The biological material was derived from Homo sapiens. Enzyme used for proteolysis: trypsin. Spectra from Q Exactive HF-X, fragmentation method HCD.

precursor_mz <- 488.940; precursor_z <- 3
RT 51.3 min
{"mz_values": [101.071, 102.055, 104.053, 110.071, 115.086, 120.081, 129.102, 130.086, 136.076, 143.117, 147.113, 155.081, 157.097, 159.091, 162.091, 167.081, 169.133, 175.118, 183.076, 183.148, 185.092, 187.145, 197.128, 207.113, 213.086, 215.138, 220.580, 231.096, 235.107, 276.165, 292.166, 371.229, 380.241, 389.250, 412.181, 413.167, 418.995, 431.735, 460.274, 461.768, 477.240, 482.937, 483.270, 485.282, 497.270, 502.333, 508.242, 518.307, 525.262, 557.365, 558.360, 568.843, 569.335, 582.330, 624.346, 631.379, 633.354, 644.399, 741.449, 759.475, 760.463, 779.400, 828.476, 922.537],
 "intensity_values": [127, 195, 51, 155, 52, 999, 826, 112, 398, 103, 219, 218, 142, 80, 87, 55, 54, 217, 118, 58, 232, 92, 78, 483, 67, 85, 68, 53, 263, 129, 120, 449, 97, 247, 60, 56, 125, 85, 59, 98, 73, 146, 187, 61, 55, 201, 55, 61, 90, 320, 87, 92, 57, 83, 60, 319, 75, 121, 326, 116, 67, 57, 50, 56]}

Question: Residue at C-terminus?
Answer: Arginine (R).

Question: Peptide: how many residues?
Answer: Length: 12 residues.

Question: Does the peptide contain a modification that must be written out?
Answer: Nope.

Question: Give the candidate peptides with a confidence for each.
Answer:
#1 QAETLYKEILTR (almost certain, 99%)

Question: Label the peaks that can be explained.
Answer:
371.23 y6-H2O 2+
136.08 imm(Y)
741.45 y6-H2O
631.38 y5
389.25 y3
175.12 y1
502.33 y4
102.06 imm(E)
483.27 precursor-NH3 3+
482.94 precursor-H2O 3+
276.17 y2
101.07 a1
183.08 b2-NH3
759.48 y6
461.77 y7 2+
380.24 y6 2+
568.84 y9 2+
525.26 b5-H2O
633.35 y10 2+
518.31 y8 2+
412.18 b4-H2O
624.35 y10-H2O 2+
413.17 b4-NH3
922.54 y7

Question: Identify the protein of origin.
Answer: Kinesin light chain 1 (KLC1, Q07866), residues 399 to 410.